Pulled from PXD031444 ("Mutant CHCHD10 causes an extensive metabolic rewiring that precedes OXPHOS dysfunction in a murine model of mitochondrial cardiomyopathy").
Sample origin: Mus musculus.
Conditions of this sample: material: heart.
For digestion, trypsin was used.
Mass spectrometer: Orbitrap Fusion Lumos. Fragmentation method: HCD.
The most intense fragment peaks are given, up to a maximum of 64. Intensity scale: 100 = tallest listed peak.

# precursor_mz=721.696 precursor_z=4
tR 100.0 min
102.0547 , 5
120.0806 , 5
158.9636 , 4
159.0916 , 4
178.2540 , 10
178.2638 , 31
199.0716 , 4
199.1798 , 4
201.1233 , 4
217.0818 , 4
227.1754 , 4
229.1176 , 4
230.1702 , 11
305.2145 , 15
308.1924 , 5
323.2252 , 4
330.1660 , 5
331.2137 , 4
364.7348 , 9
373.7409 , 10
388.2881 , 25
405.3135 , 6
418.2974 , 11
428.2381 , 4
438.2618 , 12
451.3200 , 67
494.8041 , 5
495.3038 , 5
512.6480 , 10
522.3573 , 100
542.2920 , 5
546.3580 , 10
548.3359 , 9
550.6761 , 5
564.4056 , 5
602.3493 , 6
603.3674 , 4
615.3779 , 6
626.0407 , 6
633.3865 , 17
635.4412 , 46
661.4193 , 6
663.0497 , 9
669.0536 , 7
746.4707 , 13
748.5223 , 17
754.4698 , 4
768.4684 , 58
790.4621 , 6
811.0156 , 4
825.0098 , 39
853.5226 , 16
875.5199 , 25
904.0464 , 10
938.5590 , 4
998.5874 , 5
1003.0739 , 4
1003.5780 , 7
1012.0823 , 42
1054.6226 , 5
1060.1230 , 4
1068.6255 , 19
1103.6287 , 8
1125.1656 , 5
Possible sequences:
  (tmtpro)-IQSLELDK(tmtpro)LGTSELLLAK(tmtpro) (99%)
Formula: C112[13C]21H230N24[15N]6O38 | Calculated mass: 2882.7514 Da | Bonds covered: 15 of 17 | Protein match: Arf-GAP with SH3 domain, ANK repeat and PH domain-containing protein 1 (Asap1, Q9QWY8) | Species: Mus musculus | Neutral mass: 2882.755 Da
Peak assignments: 522.3573 y2, 451.3200 y1, 768.4684 b8(2+), 635.4412 y3, 1012.0823 b13(2+), 825.0098 b9(2+), 875.5199 b5, 1068.6255 b14(2+), 748.5223 y4, 633.3865 b3, 853.5226 b10(2+), 305.2145 tag ion, 746.4707 b4, 418.2974 b1, 546.3580 b2, 904.0464 b11(2+), 548.3359 int DK(tmtpro), 1103.6287 b7, 1003.5780 b13-NH3(2+), 790.4621 int ELDK(tmtpro), 615.3779 b3-H2O, 661.4193 int LDK(tmtpro), 102.0547 E immonium, 1125.1656 b15(2+), 330.1660 int SLE, 1003.0739 b13-H2O(2+), 229.1176 int LD, 217.0818 int SE, 199.1798 int LL-CO, 227.1754 int LL, 199.0716 int SE-H2O, 201.1233 int SL, 938.5590 b12-H2O(2+)